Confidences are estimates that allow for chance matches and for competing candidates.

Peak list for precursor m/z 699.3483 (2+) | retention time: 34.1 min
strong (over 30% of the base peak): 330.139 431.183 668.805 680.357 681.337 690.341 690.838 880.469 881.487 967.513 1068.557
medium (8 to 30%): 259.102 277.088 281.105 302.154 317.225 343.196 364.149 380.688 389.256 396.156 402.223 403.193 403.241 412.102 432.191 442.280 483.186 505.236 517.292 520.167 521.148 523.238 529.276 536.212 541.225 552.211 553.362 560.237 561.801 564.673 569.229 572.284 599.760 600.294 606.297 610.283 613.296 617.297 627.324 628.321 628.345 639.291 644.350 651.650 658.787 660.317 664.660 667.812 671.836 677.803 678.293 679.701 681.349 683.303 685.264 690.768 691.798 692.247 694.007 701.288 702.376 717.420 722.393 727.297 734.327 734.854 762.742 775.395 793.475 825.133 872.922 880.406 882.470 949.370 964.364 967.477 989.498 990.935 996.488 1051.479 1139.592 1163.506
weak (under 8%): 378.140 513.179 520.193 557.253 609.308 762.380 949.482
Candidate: GSNATSSLYQ[Deamidated]AVAK
Posterior probability: 95%
Calculated monoisotopic mass: 1396.6834 Da | Precursor mass error: -1.0 ppm | Bond coverage: 7 of 13 | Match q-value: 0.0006 | Neutral mass: 1396.682 Da | Residues whose order the peaks leave open: G1-S2, S7-L8, Q10-K14
What each peak is:
| m/z | ion |
|---|---|
| 259.102 | b3 |
| 330.139 | b4 |
| 364.149 | internal YQ[Deamidated]A |
| 403.193 | a5 |
| 431.183 | b5 |
| 517.292 | y5 |
| 627.324 | y12++ |
| 680.357 | y6 |
| 690.341 | precursor-H2O++ |
| 690.838 | precursor-NH3++ |
| 880.469 | y8 |
| 949.482 | y9-H2O |
| 967.513 | y9 |
| 1068.557 | y10 |
| 1139.592 | y11 |
| 1163.506 | b12-NH3 |

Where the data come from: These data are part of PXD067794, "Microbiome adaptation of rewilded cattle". Organism of origin: Bos taurus. Experimental condition: material: feces; setting: rewilded free-ranging herd, forest and coastal foraging; extract: microbial cell protein, in-gel tryptic digest. The peptides come from proteins digested with trypsin. Spectra were acquired on timsTOF Pro.